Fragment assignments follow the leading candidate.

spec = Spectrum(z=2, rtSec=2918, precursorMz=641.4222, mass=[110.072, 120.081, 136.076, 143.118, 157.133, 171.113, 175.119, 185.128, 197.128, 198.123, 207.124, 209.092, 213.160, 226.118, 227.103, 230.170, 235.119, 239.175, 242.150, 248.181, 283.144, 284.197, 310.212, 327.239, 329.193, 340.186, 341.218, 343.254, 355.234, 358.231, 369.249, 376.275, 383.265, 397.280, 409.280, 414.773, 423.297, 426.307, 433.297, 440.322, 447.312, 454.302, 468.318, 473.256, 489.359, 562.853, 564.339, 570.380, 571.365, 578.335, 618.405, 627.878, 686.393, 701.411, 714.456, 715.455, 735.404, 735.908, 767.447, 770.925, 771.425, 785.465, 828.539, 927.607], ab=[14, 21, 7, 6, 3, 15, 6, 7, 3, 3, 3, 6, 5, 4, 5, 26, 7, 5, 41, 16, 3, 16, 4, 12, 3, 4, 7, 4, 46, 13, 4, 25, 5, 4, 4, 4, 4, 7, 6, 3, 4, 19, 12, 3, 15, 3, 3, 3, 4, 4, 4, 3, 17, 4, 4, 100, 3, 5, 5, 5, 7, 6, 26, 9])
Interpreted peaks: 376.275 -> y1 | 489.359 -> y2 | 618.405 -> y3 | 715.455 -> y4 | 828.539 -> y5 | 414.773 -> y5 2+ | 927.607 -> y6 | 171.113 -> b2 | 242.150 -> b3 | 355.234 -> b4 | 454.302 -> b5 | 143.118 -> a2 | 327.239 -> a4 | 426.307 -> a5 | 157.133 -> internal-AL-CO | 185.128 -> internal-AL | 209.092 -> internal-PE-H2O | 213.160 -> internal-LV | 227.103 -> internal-PE | 284.197 -> internal-VAL | 310.212 -> internal-VLP | 340.186 -> internal-LPE | 383.265 -> internal-VALV | 397.280 -> internal-ALVL | 423.297 -> internal-LVLP | 230.170 -> cleaved tag
Shortlist:
* AVALVLPELK[+229.1629], 99%
PTMs: a TMT 6/10/11-plex tag on K10
Precursor mass error: +2.2 ppm
Intensity explained: 65%
Bonds covered: 8 of 9
From protein: Glyceraldehyde-3-phosphate dehydrogenase (gap, A0A6P1ZJK8)
Protein's organism: Oceanidesulfovibrio marinus
Order not fixed by the main ion series: A1-V2

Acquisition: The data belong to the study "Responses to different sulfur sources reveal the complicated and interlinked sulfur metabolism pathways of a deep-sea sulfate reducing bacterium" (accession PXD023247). Source organism: Oceanidesulfovibrio marinus. Experimental condition: run type: fraction series; strain: CS1; material: cells. Enzyme used for proteolysis: trypsin. Fragmentation: HCD; instrument: Q Exactive Plus.